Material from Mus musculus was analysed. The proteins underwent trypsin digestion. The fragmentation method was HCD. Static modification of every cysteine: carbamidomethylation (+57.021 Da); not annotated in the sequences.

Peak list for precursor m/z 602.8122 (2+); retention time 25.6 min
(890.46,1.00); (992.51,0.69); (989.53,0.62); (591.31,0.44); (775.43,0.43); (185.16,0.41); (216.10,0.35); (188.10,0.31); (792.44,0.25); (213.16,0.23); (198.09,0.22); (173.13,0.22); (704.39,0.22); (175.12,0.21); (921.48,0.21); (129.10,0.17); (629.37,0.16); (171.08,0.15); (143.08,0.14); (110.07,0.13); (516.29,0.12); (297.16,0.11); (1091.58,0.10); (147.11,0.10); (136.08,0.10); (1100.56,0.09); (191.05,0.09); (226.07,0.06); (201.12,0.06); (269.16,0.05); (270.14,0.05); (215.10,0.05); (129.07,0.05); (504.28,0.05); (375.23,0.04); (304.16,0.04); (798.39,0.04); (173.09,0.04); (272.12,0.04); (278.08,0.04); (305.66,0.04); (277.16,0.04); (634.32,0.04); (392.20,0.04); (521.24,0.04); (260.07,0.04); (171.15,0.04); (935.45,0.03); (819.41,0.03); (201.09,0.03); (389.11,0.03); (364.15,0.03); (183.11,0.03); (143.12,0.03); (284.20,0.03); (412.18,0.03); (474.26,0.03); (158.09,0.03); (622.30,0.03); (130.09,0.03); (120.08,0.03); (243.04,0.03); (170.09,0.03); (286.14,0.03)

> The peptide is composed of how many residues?
A total of 11 residues.

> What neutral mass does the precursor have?
Taking the proton mass 1.00728 off the m/z and then multiplying by 2 gives 1203.610 Da.

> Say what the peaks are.
175.12: y1+, 375.23: y3+, 504.28: y4+, 591.31: y5+, 704.39: y6+, 775.43: y7+, 890.46: y8+, 989.53: y9+, 216.10: b2+, 158.09: y1-NH3+, 198.09: b2-H2O+, 297.16: b3-H2O+, 412.18: b4-H2O+, 188.10: a2+, 173.13: int TV-CO, 183.11: int TV-H2O, 201.12: int TV, 215.10: int VD, 286.14: int VDA

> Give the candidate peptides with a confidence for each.
NTVDAISESLR, probability 99%